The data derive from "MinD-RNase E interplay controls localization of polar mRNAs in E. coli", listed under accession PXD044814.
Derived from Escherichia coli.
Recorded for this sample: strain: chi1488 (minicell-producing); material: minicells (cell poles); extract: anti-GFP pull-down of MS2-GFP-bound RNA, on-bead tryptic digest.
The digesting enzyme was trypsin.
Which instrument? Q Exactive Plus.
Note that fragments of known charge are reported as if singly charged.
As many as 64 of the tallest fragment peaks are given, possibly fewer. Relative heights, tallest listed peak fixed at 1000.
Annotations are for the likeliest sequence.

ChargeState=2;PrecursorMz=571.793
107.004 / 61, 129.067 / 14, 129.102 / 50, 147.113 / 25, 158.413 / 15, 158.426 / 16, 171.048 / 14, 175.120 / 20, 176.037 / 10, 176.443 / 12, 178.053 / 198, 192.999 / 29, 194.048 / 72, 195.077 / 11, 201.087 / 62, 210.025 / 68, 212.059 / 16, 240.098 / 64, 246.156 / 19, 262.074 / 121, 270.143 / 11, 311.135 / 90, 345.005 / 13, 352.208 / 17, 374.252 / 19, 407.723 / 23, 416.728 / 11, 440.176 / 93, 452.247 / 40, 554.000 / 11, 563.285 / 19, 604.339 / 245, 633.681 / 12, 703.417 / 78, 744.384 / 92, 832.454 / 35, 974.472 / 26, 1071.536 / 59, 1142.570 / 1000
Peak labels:
* 175.120 = y1
* 240.098 = b2
* 246.156 = y2
* 311.135 = b3
* 352.208 = y6++
* 374.252 = y3
* 407.723 = y7-H2O++
* 416.728 = y7++
* 440.176 = b4
* 452.247 = y8++
* 563.285 = p-NH3++
* 604.339 = y5
* 703.417 = y6
* 832.454 = y7
Leading candidate: [-17.0265]-QQAEVTEKAR (prob. 0.99)
Elemental formula: C47H79N15O18
Calculated monoisotopic mass: 1141.5728 Da
Protein match: Ribonuclease E (rne, P21513)
Protein positions: 658-667
Organism: Escherichia coli
Observed mass: 1141.571 Da